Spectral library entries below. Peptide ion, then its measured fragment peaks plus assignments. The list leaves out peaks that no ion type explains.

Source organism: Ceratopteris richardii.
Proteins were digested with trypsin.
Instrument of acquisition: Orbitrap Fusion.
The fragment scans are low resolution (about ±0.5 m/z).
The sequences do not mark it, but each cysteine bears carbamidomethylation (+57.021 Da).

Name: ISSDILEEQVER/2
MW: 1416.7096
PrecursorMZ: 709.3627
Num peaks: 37
304.22 96 y2
403.18 322 y3 or b4
488.18 132 a5
498.36 83 b5-H2O
516.26 334 b5
517.15 66 b5 isotope
531.25 239 y4
532.31 77 y4 isotope
600.44 92 y10-H2O++
609.37 181 y10++
611.35 72 b6-H2O
629.38 230 b6
630.45 72 b6 isotope
644.01 112 y11-H2O++
660.21 476 y5
661.23 117 y5 isotope
700.15 563 precursor-H2O++
740.48 62 b7-H2O
758.49 122 b7
759.54 52 b7 isotope
771.35 61 y6-H2O
789.36 793 y6
790.36 239 y6 isotope
885.38 61 y7-NH3
887.41 94 b8
902.46 999 y7
903.47 311 y7 isotope
1015.55 225 y8
1016.46 107 y8 isotope
1114.62 179 b10
1115.53 49 b10 isotope
1130.65 69 y9
1217.60 221 y10
1218.55 94 y10 isotope
1243.60 131 b11
1244.65 62 b11 isotope
1304.68 61 y11
Certainty: 99%

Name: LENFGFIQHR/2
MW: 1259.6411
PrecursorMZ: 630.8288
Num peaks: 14
312.23 38 y2
440.34 108 y3
504.20 60 b4
509.98 178 y8++
553.32 82 y4
574.30 108 y9++
621.87 999 precursor-H2O++
691.33 38 b6-NH3
700.47 56 y5
757.38 195 y6
758.34 107 y6 isotope
904.45 69 y7
1018.49 58 y8
1086.51 32 b9
Certainty: 99%

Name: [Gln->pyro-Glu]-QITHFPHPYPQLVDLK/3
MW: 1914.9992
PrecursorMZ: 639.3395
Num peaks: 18
260.21 71 y2
422.98 72 b7++
463.29 80 b4
474.27 51 y4
536.66 127 y9++
553.22 101 b14+++ or b9++
605.65 74 y10++
610.34 109 b5
721.98 80 b12++
771.57 61 b13++
796.15 69 y13++
812.53 364 y7
813.52 158 y7 isotope
829.20 999 b14++
844.34 246 b7
845.41 105 b7 isotope
885.51 71 b15++
1104.60 52 b9
Certainty: 99%

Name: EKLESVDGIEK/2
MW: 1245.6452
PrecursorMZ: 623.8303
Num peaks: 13
240.23 30 b2-H2O
446.30 72 y4
561.25 39 y5
614.91 999 precursor-H2O++
747.31 76 y7
748.37 30 y7 isotope
783.42 30 b7-H2O
801.42 25 b7
876.46 101 y8
877.58 36 y8 isotope
953.62 23 b9-H2O
989.52 159 y9
990.56 83 y9 isotope
Certainty: 99%

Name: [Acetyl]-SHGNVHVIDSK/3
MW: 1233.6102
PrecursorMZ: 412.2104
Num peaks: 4
147.15 29 y1
234.08 237 y2
387.31 87 b7++
501.30 999 b9++
Certainty: 99%

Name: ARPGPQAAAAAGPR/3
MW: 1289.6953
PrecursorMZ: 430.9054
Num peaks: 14
272.08 34 y2
329.16 388 y3
339.85 95 b7++
375.32 292 b8++
400.25 208 y4
401.36 52 y4 isotope
410.90 458 b9++
446.28 433 b10++
471.28 159 y5
472.36 58 y5 isotope
481.91 999 b11++
542.30 125 y6
543.30 48 y6 isotope
684.46 19 y8
Certainty: 99%